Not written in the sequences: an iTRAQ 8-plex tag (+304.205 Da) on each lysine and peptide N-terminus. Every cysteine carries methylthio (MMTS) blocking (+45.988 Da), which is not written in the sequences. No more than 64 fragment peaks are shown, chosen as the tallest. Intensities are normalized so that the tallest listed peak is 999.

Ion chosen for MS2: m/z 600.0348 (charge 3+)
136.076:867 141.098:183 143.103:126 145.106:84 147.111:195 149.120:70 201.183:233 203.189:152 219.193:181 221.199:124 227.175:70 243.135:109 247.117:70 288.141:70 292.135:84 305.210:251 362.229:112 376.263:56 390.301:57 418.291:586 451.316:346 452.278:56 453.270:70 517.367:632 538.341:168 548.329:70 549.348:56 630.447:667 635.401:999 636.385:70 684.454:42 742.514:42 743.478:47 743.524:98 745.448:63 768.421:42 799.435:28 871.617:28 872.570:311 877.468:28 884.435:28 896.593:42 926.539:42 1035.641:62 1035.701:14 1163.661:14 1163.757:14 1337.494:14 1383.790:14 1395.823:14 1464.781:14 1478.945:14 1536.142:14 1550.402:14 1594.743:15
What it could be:
* IVILEYQPSK 0.99
PTMs: only the fixed ones; Monoisotopic mass: 1797.0861 Da; Mass error: -2.0 ppm; Share of listed intensity explained: 68%; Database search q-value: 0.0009; Protein: Splicing factor 3B subunit 3 (SF3B3, Q15393); Residues: 87-96; Species: Homo sapiens; Observed mass: 1797.083 Da; Order not fixed by the main ion series: none
Annotation:
136.08,imm Y
227.18,int. IL
243.14,int. LE
305.21,intact tag
390.30,a1
418.29,b1
451.32,y1
517.37,b2
538.34,y2
630.45,b3
635.40,y3
743.52,b4
745.45,y4-H2O
872.57,b5
926.54,y5
1035.64,b6

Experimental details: Species sampled: Homo sapiens. Conditions of this sample: strain: Calu-3; material: cells. Protease used: trypsin. These spectra were measured on TripleTOF 5600.